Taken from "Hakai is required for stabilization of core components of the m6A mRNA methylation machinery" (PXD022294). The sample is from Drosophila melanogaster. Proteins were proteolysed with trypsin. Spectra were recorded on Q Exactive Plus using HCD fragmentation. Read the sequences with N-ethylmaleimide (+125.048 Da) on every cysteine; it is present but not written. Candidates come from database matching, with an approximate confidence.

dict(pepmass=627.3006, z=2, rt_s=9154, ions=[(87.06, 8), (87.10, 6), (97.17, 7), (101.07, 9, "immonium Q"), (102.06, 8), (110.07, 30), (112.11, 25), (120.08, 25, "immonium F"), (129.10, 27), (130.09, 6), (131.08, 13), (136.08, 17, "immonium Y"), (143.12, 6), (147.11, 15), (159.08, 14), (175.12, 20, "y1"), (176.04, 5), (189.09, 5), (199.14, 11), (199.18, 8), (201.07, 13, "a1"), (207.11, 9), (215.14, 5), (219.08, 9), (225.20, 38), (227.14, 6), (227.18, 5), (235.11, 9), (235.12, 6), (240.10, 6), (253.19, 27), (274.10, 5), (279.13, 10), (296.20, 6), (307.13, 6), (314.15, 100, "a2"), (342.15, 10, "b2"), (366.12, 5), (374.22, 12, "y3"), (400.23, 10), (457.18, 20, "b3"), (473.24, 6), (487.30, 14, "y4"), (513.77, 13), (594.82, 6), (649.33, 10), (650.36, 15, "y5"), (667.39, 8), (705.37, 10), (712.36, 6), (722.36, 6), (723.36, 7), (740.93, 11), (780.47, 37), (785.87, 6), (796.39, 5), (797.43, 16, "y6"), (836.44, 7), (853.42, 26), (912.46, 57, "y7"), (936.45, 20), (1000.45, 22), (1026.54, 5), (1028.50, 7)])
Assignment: CIDFYIAQR
Estimated probability: 99%
Other contenders: none
Modified residues: only the fixed ones; Explained intensity: 37%; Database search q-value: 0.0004; Organism: Drosophila melanogaster; Measured neutral mass: 1252.587 Da; Order not shown by the fragments: C1-I2, A7-Q8